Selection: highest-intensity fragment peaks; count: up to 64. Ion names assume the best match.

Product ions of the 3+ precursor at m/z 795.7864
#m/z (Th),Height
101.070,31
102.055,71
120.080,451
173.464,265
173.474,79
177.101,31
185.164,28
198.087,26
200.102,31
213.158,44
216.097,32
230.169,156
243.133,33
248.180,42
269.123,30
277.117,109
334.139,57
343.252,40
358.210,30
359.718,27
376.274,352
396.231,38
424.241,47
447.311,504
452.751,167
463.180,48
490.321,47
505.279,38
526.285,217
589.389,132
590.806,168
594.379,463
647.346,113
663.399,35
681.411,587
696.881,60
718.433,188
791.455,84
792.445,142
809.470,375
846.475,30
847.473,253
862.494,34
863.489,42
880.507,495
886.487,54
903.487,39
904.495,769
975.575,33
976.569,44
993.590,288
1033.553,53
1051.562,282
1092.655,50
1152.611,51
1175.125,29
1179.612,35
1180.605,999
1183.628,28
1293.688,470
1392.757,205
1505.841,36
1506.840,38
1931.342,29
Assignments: Q immonium (101.070); E immonium (102.055); F immonium (120.080); int LV-28 (185.164); int QS-18 (198.087); int AQ (200.102); int LV (213.158); int QS (216.097); whole tag (230.169); int EL (243.133); int FE (277.117); int EGF (334.139); b1 (343.252); y1 (376.274); y5-18^2 (396.231); y2 (447.311); int EEGF (463.180); b2 (490.321); b3 (589.389); y3 (594.379); y4-18 (663.399); y4 (681.411); b4 (718.433); y5-18 (791.455); y5-17 (792.445); y5 (809.470); b5 (847.473); y6-18 (862.494); y6 (880.507); b6-18 (886.487); b6 (904.495); y7-18 (975.575); y7-17 (976.569); y7 (993.590); b7-18 (1033.553); b7 (1051.562); y8 (1092.655); a8 (1152.611); b8 (1180.605); b9 (1293.688); b10 (1392.757); b11 (1505.841); b11 isotope (1506.840)
Rank 1: [+229.1629]-LFVEEGFELVIAQSFAK[+229.1629]
Confidence: confident
Modifications: a TMT 6/10/11-plex tag on the N-terminus and a TMT 6/10/11-plex tag on K17 | Elemental formula: C108[13C]8H179N21[15N]2O30 | Theoretical neutral mass: 2384.3397 Da | Mass error: -1.0 ppm | Backbone bonds with an ion: 16 of 16 | Protein match: Aspartate aminotransferase (CTHT_0031520, G0S4M3) | Position in protein: 277-293 | Measured neutral mass: 2384.337 Da

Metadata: Taxonomy: Thermochaetoides thermophila. Cleaved with trypsin. The measurements used Q Exactive Plus as the mass spectrometer and HCD for fragmentation.